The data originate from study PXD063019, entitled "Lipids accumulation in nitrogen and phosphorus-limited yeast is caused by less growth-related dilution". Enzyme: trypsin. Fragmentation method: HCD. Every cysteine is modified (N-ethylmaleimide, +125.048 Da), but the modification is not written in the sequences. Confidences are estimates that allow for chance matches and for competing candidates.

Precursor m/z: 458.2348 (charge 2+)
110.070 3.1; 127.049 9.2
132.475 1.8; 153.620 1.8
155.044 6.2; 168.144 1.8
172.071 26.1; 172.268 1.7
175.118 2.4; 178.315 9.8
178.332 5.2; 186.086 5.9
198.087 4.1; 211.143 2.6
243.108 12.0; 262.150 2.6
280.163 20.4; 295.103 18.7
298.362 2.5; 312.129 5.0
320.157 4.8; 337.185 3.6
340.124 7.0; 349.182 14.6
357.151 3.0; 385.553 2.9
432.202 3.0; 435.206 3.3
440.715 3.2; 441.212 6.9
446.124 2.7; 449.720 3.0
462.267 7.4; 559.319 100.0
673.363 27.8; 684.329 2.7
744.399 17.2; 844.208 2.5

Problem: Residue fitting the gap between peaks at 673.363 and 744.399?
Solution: The match is alanine (A): gap 71.036, residue mass 71.037.

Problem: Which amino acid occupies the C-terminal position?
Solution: Arginine, i.e. R.

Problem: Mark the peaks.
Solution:
* 175.118 = y1 +R
* 262.150 = y2 +S
* 349.182 = y3 +S
* 462.267 = y4 +L
* 559.319 = y5 +P
* 280.163 = y5 2+
* 673.363 = y6 +N
* 337.185 = y6 2+
* 744.399 = y7 +A
* 172.071 = b2 +GN
* 243.108 = b3 +A
* 357.151 = b4 +N
* 155.044 = b2-NH3
* 340.124 = b4-NH3
* 449.720 = precursor-NH3 2+
* 186.086 = internal NA
* 211.143 = internal PL

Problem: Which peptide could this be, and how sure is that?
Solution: {"GNANPLSSR": "high, 99%"}